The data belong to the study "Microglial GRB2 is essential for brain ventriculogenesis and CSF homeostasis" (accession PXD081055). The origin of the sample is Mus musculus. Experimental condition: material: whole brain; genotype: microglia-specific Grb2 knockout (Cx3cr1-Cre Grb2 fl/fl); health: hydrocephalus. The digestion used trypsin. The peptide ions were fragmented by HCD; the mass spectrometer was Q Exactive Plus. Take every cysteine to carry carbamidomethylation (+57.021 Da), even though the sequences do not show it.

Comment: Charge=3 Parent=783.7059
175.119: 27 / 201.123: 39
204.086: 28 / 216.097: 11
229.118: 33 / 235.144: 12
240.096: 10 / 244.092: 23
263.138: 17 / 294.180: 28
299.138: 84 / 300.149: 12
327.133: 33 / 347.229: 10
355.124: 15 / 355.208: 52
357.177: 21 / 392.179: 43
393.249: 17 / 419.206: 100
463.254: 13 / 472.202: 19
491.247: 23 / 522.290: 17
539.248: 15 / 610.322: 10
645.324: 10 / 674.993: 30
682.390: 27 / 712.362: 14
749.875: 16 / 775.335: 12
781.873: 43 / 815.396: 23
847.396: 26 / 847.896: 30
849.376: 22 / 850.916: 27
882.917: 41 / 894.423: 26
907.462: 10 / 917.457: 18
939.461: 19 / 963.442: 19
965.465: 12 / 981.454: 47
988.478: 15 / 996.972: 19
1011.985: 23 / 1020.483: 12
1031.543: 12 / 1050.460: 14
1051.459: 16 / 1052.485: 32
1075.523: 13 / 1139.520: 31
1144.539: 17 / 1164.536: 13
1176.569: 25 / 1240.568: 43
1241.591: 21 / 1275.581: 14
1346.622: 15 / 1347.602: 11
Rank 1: VEQDLAMGTDAEGEKIKDPM[+15.9949]R (prob. 90%)
Theoretical neutral mass: 2348.0988 Da
Precursor mass error: -1.3 ppm
Protein's organism: Mus musculus
What each peak is:
175.119 y1
201.123 a2
229.118 b2
355.208 y3-CH4SO
357.177 b3
419.206 y3
472.202 b4
645.324 y11(2+)
749.875 y14-CH4SO(2+)
781.873 y14(2+)
815.396 y15-CH4SO(2+)
847.396 y15(2+)
847.896 y15(2+) 13C
850.916 y16-CH4SO(2+)
882.917 y16(2+)
907.462 y17-CH4SO(2+)
939.461 y17(2+)
996.972 y18(2+)
1052.485 y19-NH3(2+)
Probable second peptide in the scan: YYTSASGDEM[+15.9949]VSLK/2 at m/z 783.86, with b2 327.133, y3 347.229, y8 894.423, y9 981.454, y11 1139.520, y12 1240.568